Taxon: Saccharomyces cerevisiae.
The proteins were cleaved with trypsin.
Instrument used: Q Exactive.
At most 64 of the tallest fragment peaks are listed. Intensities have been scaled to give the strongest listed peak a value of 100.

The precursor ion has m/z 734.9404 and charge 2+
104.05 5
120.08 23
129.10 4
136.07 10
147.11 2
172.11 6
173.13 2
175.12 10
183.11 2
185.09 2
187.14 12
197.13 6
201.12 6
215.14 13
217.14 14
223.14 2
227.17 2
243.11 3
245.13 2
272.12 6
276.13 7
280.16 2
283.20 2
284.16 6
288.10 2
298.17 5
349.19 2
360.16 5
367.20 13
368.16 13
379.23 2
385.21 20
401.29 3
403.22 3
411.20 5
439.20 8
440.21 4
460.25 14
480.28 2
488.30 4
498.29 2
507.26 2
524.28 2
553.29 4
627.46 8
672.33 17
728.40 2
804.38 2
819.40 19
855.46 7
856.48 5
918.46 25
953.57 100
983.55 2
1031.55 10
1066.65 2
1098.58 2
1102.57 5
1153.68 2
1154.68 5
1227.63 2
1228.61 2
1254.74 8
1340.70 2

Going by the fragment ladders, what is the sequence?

Precursor m/z = 734.9404, charge = 2+, neutral mass = 1467.866 Da.

Take water plus a proton (19.018) as the start and read the y series from the C-terminus:
y1 175.12: +156.10 = R
y3 401.29: +226.17 = possibly L/I + L/I
y5 627.46: +226.17 = possibly L/I + L/I
y? 953.57: +326.11 = possibly Y + Y
y? 1066.65: +113.08 = L/I
y? 1153.68: +87.03 = S
y? 1254.74: +101.06 = T
The gap from the last y ion to the whole peptide (MH+) is 214.13, which corresponds to a gap that could be L/I + T

b ions, from the N-terminus, starting at a proton (1.007):
b2 215.14: +214.13 = a gap that could be L/I + T
b4 403.22: +188.08 = a gap that could be G + M, or S + T

From these steps alone: (214.13 Da)TSL(326.11 Da)(226.17 Da)(226.17 Da)R. L is written for L/I.

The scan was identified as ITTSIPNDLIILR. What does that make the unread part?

214.13: IT, 214.132 by calculation
326.11: PND, 326.123 by calculation
226.17: LI, 226.168 by calculation
226.17: IL, 226.168 by calculation
The whole peptide comes to 1467.866 Da, against 1467.866 measured.

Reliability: almost certain
Assignments:
953.57,y8
385.21,b4-H2O
215.14,b2
187.14,a2
175.12,y1
627.46,y5
1254.74,y11
197.13,b2-H2O
298.17,b3-H2O
553.29,internal-PNDLI
403.22,b4
401.29,y3
1153.68,y10
1066.65,y9
498.29,b5-H2O
Probably co-isolated: YGFAIVFPDTSPR [z=2] - b3 368.16, b4 439.20, y4 460.25, y6 672.33, y7 819.40, y8 918.46, y9 1031.55